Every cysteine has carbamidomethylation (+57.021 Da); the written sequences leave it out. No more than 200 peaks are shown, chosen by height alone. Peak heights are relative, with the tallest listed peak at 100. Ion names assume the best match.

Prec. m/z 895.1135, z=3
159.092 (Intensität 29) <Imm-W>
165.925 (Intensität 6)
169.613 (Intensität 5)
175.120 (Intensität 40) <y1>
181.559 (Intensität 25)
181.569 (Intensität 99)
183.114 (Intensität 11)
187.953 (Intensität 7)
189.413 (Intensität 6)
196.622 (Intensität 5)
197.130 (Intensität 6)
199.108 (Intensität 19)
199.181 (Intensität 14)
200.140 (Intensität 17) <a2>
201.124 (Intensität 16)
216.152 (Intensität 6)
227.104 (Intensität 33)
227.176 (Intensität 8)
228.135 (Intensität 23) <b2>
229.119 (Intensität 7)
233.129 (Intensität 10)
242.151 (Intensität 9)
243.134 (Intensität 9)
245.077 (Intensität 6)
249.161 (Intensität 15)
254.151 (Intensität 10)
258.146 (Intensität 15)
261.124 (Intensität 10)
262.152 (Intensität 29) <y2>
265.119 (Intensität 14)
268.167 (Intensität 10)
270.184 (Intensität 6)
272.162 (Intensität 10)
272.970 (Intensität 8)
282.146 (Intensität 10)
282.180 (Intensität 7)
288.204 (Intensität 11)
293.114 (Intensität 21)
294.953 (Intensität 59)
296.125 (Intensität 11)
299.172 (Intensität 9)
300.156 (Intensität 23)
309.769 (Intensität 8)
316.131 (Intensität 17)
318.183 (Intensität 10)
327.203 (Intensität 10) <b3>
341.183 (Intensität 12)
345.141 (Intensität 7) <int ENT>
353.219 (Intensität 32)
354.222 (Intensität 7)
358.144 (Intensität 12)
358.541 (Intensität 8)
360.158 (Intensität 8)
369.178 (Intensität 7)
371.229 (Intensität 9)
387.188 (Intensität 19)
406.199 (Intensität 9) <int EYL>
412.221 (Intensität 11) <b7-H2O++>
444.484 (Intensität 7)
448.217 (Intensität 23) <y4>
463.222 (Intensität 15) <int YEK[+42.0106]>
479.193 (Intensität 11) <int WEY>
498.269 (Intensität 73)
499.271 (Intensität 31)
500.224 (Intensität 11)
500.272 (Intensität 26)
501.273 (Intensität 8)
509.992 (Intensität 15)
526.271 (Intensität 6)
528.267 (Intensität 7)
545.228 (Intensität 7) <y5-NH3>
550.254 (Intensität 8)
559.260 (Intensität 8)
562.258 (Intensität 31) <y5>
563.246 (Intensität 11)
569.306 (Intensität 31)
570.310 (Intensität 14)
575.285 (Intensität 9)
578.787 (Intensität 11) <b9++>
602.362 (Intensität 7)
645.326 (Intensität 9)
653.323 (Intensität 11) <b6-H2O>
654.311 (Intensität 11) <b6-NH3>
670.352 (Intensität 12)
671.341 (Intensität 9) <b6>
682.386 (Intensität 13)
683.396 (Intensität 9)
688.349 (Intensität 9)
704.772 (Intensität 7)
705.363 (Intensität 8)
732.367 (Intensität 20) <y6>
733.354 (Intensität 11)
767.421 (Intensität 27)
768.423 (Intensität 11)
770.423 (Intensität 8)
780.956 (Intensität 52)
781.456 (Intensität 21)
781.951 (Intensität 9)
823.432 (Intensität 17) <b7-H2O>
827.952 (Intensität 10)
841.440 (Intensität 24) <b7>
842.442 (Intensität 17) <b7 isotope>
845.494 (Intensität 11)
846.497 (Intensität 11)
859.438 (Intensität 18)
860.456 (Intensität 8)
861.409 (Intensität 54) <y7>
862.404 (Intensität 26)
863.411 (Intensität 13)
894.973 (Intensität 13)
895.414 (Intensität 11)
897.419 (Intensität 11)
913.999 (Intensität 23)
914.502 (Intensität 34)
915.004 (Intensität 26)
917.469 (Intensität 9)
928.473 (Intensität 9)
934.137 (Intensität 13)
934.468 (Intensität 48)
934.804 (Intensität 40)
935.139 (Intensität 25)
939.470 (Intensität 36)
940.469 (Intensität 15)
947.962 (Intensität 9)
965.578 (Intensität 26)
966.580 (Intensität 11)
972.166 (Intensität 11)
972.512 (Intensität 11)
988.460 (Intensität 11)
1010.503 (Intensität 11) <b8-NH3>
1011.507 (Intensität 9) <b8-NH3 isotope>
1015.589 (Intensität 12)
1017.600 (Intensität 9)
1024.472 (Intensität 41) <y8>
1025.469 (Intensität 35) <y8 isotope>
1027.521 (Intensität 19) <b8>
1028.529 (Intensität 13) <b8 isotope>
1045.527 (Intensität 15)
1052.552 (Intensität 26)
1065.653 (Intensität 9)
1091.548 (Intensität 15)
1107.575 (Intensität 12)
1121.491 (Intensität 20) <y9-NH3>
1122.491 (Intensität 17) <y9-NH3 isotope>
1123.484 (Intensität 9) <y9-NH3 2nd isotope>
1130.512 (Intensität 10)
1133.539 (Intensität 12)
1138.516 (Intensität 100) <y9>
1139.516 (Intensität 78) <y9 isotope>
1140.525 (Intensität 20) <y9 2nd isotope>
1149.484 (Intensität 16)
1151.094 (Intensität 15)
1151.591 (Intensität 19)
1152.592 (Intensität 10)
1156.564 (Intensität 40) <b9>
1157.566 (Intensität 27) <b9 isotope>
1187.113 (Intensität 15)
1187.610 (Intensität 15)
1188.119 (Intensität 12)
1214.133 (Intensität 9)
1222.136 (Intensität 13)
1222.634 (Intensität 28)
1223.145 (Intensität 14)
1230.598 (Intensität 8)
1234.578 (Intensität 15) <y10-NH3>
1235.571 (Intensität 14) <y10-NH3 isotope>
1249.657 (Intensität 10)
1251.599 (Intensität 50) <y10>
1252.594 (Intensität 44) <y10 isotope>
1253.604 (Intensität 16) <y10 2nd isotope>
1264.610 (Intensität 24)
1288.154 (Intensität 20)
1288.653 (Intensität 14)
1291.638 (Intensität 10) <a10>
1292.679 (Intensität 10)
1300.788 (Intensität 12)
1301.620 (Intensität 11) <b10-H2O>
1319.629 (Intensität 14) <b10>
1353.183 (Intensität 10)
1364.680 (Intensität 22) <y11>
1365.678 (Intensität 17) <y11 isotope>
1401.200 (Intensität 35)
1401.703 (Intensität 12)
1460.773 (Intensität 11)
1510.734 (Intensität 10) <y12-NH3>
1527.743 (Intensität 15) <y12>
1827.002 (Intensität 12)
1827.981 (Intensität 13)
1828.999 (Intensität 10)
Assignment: QVVENTK[+42.0106]WEYLLNYEK[+42.0106]NGESR
ID confidence: probable, 90%
Modifications: acetylation on K7 and acetylation on K16
Formula: C119H179N31O40
Error: +9.7 ppm
Bond coverage: 16 of 20
Protein: Uncharacterized protein YOL098C (YOL098C, Q12496)
Protein positions: 376-396
Order not fixed by the main ion series: Q1-V2, E4-T6, G18-E19

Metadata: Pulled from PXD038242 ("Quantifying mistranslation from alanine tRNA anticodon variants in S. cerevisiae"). Biological source: Saccharomyces cerevisiae. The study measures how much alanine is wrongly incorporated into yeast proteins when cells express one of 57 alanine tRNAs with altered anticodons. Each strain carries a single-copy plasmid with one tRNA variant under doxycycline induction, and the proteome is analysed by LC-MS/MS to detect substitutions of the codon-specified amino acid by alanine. Conditions of this sample: material: cells; medium: medium lacking leucine and uracil. Digested with trypsin. Precursors were fragmented using HCD; instrument: Orbitrap Eclipse.